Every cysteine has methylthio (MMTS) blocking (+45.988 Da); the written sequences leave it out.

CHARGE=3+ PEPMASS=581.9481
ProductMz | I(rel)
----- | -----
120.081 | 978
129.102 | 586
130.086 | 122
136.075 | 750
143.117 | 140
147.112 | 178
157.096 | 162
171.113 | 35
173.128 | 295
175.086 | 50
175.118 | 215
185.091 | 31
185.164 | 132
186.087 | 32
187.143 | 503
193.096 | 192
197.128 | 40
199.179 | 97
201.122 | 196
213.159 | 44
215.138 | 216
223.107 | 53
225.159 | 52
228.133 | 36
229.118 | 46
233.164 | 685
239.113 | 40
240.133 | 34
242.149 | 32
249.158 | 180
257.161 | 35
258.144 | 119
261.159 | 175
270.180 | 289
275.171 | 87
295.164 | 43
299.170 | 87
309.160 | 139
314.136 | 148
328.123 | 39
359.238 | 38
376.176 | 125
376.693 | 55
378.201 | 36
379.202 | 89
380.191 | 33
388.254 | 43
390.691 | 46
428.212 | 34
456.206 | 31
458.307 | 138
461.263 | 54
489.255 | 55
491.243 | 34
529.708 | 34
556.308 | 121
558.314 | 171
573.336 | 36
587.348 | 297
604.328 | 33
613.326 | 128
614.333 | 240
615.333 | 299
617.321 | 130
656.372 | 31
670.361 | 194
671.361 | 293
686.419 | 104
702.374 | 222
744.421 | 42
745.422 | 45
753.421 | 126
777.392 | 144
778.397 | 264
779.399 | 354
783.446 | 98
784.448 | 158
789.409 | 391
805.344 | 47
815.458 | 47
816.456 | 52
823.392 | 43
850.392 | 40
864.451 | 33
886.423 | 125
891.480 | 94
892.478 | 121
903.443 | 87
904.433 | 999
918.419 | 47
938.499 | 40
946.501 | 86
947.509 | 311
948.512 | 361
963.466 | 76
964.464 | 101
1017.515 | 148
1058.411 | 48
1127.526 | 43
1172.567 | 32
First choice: HTHIQYCELNAIQK
Match confidence: confident
Modified residues: only the fixed ones; Monoisotopic mass: 1742.8232 Da; Precursor error: -0.4 ppm; Bond coverage: 11 of 13; Taxon: Saccharomyces cerevisiae; Precursor neutral mass: 1742.822 Da; Order taken from the database: H1-T2, N10-A11
Explained peaks: y1 147.112 | y2 275.171 | y3 388.254 | y5 573.336 | y6 686.419 | y7 815.458 | y8 964.464 | y9 1127.526 | b2 239.113 | b3 376.176 | b4 489.255 | b5 617.321 | b5^2 309.160 | b6^2 390.691 | b8 1058.411 | b8^2 529.708 | y1-H2O 129.102 | y1-NH3 130.086 | y2-H2O 257.161 | y2-NH3 258.144 | y5-NH3 556.308 | a4 461.263 | imm. Y 136.075

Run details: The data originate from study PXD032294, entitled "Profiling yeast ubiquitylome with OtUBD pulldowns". The sample was prepared from Saccharomyces cerevisiae. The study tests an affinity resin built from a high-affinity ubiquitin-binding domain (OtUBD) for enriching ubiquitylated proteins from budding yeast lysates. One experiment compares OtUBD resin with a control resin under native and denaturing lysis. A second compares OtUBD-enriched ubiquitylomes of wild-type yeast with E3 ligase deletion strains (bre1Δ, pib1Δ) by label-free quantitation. Recorded for this sample: material: whole cell lysate, affinity pulldown eluate; medium: YPD; time: mid-exponential phase. The proteins had been digested by trypsin. Data were collected on Q Exactive.